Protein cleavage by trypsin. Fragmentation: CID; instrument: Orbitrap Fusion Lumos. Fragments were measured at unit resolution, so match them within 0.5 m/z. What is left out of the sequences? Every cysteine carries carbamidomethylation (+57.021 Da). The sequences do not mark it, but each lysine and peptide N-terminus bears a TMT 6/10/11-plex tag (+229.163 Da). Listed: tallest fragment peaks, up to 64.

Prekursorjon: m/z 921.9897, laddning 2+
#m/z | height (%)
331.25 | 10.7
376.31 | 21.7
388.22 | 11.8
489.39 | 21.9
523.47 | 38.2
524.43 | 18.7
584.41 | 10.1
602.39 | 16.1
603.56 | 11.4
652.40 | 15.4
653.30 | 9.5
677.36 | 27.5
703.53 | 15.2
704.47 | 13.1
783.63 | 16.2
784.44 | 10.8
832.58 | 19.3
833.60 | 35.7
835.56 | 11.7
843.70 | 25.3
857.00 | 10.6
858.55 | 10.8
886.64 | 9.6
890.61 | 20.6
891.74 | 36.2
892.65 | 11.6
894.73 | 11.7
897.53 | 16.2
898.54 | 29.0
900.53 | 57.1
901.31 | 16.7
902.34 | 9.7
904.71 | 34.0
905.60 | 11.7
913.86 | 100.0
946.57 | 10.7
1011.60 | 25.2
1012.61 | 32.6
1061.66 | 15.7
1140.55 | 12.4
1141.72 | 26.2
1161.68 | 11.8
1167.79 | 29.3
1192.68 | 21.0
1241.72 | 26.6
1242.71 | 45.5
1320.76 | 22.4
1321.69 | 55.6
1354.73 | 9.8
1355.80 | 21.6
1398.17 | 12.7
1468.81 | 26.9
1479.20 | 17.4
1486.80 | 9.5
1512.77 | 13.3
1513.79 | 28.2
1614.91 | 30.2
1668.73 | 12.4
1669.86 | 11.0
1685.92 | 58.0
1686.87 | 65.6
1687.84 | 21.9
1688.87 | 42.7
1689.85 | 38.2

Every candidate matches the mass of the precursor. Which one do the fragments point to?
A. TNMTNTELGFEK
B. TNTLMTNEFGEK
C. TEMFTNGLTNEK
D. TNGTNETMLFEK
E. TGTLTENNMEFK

TGTLTENNMEFK, candidate E.

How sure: 99%
Annotated peaks: b1 (331.25); y1 (376.31); b2 (388.22); b3 (489.39); y2 (523.47); b4-H2O (584.41); b4 (602.39); y3 (652.40); b5 (703.53); y4 (783.63); b6 (832.58); y5 (897.53); b7 (946.57); y6 (1011.60); y7 (1140.55); y8 (1241.72); b10 (1320.76); y9 (1354.73); y11 (1512.77)